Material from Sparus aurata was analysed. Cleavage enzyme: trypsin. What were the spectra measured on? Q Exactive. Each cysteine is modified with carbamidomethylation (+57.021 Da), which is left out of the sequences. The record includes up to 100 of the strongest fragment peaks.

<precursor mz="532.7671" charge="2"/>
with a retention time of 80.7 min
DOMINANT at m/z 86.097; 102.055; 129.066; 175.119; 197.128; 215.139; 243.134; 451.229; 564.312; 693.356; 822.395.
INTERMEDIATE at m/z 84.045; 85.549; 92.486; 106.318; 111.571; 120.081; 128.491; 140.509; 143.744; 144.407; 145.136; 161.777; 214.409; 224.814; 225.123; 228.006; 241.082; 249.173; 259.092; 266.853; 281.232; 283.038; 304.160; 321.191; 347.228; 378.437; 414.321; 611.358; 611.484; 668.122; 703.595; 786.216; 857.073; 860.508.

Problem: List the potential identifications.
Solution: EIEELFER
Posterior probability: 0.99

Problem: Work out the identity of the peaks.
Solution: imm E-H2O (84.045); imm L/I (86.097); a1 (102.055); imm F (120.081); y1 (175.119); a2 (215.139); b2-H2O (225.123); int EE-H2O (241.082); b2 (243.134); int EE (259.092); y2 (304.160); y3 (451.229); y4 (564.312); y5 (693.356); y6 (822.395)

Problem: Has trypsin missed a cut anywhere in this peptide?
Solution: None present.

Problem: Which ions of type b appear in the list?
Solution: b2.

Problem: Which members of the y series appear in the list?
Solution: y1, y2, y3, y4, y5 and y6.

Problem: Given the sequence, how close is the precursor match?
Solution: Calc. m/z 532.7666, error +1.0 ppm.